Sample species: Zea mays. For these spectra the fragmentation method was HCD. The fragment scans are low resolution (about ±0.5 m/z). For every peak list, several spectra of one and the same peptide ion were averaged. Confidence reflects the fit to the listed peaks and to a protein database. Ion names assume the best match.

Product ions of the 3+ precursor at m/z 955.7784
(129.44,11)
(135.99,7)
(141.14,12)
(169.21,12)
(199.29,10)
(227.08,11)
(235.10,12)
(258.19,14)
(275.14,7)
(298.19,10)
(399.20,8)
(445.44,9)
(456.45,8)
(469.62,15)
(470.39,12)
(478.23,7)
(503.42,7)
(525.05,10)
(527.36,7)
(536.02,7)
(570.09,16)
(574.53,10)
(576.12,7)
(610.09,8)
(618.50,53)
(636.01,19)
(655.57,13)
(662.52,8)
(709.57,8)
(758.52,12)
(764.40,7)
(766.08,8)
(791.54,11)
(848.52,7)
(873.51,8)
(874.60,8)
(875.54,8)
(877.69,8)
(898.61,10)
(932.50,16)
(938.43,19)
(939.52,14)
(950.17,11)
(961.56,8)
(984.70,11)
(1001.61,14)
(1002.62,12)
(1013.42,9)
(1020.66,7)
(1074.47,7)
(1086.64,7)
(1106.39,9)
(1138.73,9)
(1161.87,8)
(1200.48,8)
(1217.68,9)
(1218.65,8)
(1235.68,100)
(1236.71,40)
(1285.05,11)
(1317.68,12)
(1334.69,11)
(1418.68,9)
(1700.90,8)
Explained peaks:
- y(2), 275.14
- y(4), 445.44
- y(5), 574.53
- y(7), 758.52
- y(8), 873.51
- y(9), 1001.61
- y(10), 1138.73
- y(10) 2+, 570.09
- y(11), 1235.68
- y(12), 1334.69
- y(17) 2+, 984.70
- y(19) 2+, 1106.39
- y(22) 2+, 1285.05
- y(24) 3+, 932.50
- b(2), 169.21
- b(3), 298.19
- b(4), 399.20
- b(5), 527.36
- b(8), 898.61
- b(9), 1013.42
- b(12), 1418.68
- y(2)-NH3, 258.19
- y(11)-H2O, 1217.68
- a(2), 141.14
- y(16) 3+ or y(11) 2+, 618.50
- precursor-H2O 3+, 950.17
- y(11) 13C, 1236.71
Assignment: APETQQDQDEEM(+15.99)LVPHQDAIEGLQK
Reliability: high, 99%
Modifications: oxidation on M12 | Theoretical neutral mass: 2864.3134 Da | Residues the ladder does not order: D7-Q8, E10-M12, A19-I20, G22-L23, Q24-K25